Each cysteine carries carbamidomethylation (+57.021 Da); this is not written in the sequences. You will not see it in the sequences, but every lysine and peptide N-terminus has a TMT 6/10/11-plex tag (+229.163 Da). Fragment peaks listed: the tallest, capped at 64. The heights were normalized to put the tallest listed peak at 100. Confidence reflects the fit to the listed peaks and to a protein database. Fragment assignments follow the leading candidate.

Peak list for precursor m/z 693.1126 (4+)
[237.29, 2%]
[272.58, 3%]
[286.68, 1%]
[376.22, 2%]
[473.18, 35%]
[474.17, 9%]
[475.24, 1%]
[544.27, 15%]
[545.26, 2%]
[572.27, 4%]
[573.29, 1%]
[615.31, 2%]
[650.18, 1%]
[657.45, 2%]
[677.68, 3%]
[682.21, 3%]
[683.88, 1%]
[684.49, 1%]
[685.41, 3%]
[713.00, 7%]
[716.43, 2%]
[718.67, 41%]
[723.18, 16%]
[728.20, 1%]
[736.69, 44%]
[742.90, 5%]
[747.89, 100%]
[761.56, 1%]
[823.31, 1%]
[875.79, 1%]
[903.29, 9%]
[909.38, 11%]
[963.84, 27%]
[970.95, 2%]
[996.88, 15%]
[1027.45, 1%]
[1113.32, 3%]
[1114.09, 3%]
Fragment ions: 272.58 = y3++, 544.27 = y3+, 545.26 = y3+ isotope, 572.27 = b4+, 573.29 = b4+ isotope, 723.18 = y11-NH3++, 970.95 = b15++, 1113.32 = b18++
Peptide: TPSGNVWVTHEEMENLTAPAK
ID confidence: probable
Chemical formula: C116[13C]8H195N29[15N]2O38S | Mass error: +0.1 ppm | Explained intensity: 12% | Cleavages seen: 3 of 20 | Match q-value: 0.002 | Taxon: Mus musculus

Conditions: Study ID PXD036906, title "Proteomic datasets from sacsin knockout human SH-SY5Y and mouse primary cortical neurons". Taxon: Mus musculus. Protease: trypsin. The spectra were recorded with CID fragmentation. Fragment masses are of low resolution, good to about 0.5 m/z.